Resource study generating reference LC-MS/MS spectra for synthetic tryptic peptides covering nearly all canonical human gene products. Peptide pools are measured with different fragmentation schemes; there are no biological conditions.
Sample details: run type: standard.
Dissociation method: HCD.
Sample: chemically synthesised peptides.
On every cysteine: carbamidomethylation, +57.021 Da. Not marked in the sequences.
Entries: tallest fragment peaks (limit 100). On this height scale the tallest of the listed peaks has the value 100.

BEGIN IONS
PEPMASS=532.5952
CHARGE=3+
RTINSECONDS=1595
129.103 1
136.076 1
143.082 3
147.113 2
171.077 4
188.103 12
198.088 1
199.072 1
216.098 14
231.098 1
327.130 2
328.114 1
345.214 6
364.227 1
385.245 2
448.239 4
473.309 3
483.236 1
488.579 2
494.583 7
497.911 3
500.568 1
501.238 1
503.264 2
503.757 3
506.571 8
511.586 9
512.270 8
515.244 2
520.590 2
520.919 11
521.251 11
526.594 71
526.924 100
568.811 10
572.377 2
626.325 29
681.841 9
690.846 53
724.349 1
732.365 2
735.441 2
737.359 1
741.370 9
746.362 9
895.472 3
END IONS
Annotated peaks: 147.113: y1 +K, 345.214: y3 +PT, 473.309: y4 +K, 572.377: y5 +V, 735.441: y6 +Y, 895.472: y7 +C, 448.239: y7^2, 512.270: y8^2 +Q, 568.811: y9^2 +L, 626.325: y10^2 +D, 690.846: y11^2 +E, 741.370: y12^2 +T, 494.583: y12^3, 216.098: b2 +NT, 129.103: y1-H2O, 503.264: y8-H2O^2, 503.757: y8-NH3^2, 681.841: y11-H2O^2, 732.365: y12-H2O^2, 198.088: b2-H2O, 199.072: b2-NH3, 327.130: b3-H2O, 328.114: b3-NH3, 188.103: a2, 526.594: precursor-H2O^3, 526.924: precursor-NH3^3, 231.098: internal TE, 136.076: imm. Y
Peptide: NTEDLQCYVKPTK
Confidence: 99%
Formula: C68H110N18O24S
Theoretical neutral mass: 1594.7661 Da
Bond coverage: 11 of 12